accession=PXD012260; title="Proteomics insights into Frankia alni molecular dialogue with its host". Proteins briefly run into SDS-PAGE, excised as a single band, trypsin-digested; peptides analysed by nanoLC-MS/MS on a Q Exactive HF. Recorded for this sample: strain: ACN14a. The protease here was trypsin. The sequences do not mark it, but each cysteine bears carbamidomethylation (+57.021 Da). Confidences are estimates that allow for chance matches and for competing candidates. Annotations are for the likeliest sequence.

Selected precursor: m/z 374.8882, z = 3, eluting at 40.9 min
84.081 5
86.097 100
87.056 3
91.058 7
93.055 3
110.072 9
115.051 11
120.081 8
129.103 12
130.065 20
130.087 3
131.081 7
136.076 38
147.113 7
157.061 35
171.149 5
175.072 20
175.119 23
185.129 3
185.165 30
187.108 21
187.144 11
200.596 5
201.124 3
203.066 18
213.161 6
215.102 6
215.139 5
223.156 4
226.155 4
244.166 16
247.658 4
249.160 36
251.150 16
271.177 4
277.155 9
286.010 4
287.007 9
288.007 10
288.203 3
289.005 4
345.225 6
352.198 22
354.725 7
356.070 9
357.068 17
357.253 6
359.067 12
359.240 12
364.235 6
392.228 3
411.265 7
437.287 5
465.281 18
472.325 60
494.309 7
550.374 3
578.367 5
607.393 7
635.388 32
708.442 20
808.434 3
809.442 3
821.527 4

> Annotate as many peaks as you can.
84.081: K-NH3 immonium | 86.097: L/I immonium | 110.072: H immonium | 129.103: y1-H2O | 130.087: y1-NH3 | 147.113: y1 | 175.072: a2 | 203.066: b2 | 226.155: y2-H2O | 244.166: y2 | 247.658: y4(2+) | 352.198: internal TIH | 354.725: y6(2+) | 357.253: y3 | 364.235: internal IHL | 411.265: y7(2+) | 465.281: internal ITIH | 494.309: y4 | 607.393: y5 | 708.442: y6 | 821.527: y7

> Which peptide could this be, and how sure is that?
  SDVITIHLPK, 0.99

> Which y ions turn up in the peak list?
y1, y2, y3, y4, y5, y6 and y7.

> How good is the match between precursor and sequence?
Calculated m/z: 374.8888; error: -1.5 ppm.

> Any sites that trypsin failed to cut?
None were missed.